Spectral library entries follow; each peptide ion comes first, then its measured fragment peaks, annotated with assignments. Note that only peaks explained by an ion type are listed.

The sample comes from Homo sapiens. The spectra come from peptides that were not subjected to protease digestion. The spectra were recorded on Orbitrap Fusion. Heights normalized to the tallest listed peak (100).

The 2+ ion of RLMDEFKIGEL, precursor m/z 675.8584
[516.260,3.3] b4
[645.302,4.1] b5
[764.373,2.5] a6
[792.370,5.1] b6
[920.464,5.7] b7
[1015.538,2.1] b8-18
[1033.548,2.9] b8
[1219.615,1.5] b10
[1350.707,100.0] prec
Estimated probability: 99%